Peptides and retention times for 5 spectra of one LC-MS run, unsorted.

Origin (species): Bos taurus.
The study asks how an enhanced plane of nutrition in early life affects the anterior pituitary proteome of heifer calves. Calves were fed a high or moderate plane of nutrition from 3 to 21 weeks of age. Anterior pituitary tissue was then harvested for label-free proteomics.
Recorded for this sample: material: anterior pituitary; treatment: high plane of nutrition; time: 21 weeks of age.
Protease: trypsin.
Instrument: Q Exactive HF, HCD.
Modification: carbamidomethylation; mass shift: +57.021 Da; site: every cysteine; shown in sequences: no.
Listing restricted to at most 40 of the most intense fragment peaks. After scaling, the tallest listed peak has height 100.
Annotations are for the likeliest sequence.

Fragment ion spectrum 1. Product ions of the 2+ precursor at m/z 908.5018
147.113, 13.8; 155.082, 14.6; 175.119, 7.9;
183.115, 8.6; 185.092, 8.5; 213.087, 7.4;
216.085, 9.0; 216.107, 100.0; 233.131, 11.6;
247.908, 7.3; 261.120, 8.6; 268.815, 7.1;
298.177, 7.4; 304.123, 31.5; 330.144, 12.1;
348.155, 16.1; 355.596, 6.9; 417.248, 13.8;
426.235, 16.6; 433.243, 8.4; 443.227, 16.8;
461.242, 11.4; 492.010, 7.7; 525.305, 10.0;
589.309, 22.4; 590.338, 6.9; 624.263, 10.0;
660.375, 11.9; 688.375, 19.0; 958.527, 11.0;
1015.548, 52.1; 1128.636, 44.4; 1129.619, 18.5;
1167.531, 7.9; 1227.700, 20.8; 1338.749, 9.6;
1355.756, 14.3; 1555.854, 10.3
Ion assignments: 147.113 [y1], 185.092 [int(PS)], 233.131 [a2], 261.120 [b2], 298.177 [int(PSI)], 330.144 [b3-H2O], 348.155 [b3], 417.248 [y4], 426.235 [int(PSIQ)], 433.243 [a4], 443.227 [b4-H2O], 461.242 [b4], 525.305 [int(PSIQV)], 589.309 [b5], 660.375 [a6], 688.375 [b6], 958.527 [y10], 1015.548 [y11], 1128.636 [y12], 1227.700 [y13], 1338.749 [y14-NH3], 1355.756 [y14], 1555.854 [y16]
Proposed peptide: YPSIQVIGGNVVTAAQAK
Estimated confidence: almost certain, 99%
RT (min): 67.4

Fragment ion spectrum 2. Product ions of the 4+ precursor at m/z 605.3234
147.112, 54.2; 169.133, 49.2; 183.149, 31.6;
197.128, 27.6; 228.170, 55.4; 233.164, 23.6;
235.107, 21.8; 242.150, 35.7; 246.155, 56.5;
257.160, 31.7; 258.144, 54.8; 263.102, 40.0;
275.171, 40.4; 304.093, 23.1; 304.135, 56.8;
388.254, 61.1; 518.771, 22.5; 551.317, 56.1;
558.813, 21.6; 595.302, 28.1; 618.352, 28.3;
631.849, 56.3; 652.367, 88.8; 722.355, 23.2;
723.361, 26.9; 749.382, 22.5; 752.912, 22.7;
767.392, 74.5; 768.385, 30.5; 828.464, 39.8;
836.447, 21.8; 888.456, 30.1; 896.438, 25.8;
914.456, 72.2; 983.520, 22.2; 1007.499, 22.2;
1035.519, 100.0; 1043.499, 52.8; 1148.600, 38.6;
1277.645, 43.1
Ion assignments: 147.112 [y1], 169.133 [int(VP-CO)], 197.128 [int(VP)], 228.170 [b2], 235.107 [int(SF)], 242.150 [int(IQ)], 257.160 [y2-H2O], 258.144 [y2-NH3], 263.102 [int(FD)], 275.171 [y2], 388.254 [y3], 551.317 [y4], 631.849 [b11++], 652.367 [y5], 749.382 [y6-H2O], 752.912 [b13++], 767.392 [y6], 914.456 [y7], 1007.499 [b17-NH3++], 1043.499 [y8]
Proposed peptide: KVPTVSRPYSFIEFDTYIQK
Estimated confidence: almost certain, 99%
RT (min): 71.0

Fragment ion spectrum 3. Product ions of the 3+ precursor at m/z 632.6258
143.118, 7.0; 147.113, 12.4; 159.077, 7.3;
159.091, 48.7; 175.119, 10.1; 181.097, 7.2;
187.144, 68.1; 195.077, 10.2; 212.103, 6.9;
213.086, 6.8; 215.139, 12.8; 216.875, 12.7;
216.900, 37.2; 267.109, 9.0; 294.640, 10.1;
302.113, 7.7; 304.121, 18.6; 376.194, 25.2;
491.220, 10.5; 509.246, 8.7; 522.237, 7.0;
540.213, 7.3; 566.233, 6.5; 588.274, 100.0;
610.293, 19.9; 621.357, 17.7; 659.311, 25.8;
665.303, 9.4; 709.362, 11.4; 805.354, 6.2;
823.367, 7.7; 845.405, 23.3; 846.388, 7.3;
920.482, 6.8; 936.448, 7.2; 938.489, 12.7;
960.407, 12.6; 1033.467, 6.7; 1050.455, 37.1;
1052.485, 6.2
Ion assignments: 159.077 [int(TG)], 159.091 [W immonium], 175.119 [y1], 213.086 [int(PD)], 267.109 [b2], 294.640 [y5++], 302.113 [int(DW)], 376.194 [y3], 491.220 [y4], 566.233 [b5], 588.274 [y5], 659.311 [y6], 665.303 [b6], 805.354 [b8-H2O], 823.367 [b8], 936.448 [b9], 960.407 [y8], 1033.467 [b10-H2O]
Proposed peptide: EHNGQVTGIDWAPDSNR
Estimated confidence: almost certain, 99%
RT (min): 39.5

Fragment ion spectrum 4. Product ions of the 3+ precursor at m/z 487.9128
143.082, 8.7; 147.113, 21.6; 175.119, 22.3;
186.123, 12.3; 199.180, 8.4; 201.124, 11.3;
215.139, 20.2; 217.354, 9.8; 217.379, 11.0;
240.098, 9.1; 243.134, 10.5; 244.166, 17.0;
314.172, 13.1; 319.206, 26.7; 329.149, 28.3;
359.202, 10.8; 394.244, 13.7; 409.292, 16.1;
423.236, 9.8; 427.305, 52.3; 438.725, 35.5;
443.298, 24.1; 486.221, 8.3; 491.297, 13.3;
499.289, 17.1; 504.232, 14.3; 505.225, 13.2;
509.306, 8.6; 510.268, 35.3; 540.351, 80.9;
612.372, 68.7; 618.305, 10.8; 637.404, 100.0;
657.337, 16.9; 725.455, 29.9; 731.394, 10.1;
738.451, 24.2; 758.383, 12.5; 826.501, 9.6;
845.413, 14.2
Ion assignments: 175.119 [y1], 423.236 [y3], 486.221 [b5-H2O], 504.232 [b5], 510.268 [y4], 657.337 [y5], 758.383 [y6], 845.413 [y7]
Proposed peptide: GAHTHLSTFSFTR
Estimated confidence: almost certain, 99%
Further peaks fit a co-eluting peptide: GKLEAIITPPPAKK/3 at m/z 488.30, with 147.113 [y1], 186.123 [b2], 443.298 [y4], 499.289 [b5], 540.351 [y5], 612.372 [b6], 637.404 [y6], 725.455 [b7], 738.451 [y7], 826.501 [b8]
RT (min): 30.5

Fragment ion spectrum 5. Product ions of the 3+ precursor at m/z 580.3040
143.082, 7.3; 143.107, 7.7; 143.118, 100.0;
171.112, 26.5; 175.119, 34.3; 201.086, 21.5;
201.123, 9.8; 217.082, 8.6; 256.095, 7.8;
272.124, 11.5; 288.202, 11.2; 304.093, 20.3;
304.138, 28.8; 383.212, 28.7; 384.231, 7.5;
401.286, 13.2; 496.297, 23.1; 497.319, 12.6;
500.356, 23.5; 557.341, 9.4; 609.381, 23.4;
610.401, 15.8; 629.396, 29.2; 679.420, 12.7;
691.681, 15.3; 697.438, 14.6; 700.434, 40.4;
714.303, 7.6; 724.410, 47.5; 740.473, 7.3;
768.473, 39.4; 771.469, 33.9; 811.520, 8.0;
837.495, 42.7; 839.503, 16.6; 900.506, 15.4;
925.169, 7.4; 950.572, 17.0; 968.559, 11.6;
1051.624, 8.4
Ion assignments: 143.118 [a2], 171.112 [b2], 175.119 [y1], 217.082 [int(TD)], 383.212 [y3], 496.297 [y4], 609.381 [y5], 724.410 [y6], 837.495 [y7], 950.572 [y8], 1051.624 [y9]
Proposed peptide: GLGTDEDTIIDIIAHR
Estimated confidence: almost certain, 99%
Further peaks fit a co-eluting peptide: RQVLLSAAEAAEVILR/3 at m/z 580.34, with 288.202 [y2], 401.286 [y3], 497.319 [b4], 500.356 [y4], 610.401 [b5], 629.396 [y5], 697.438 [b6], 700.434 [y6], 768.473 [b7], 771.469 [y7], 839.503 [b8]
RT (min): 86.6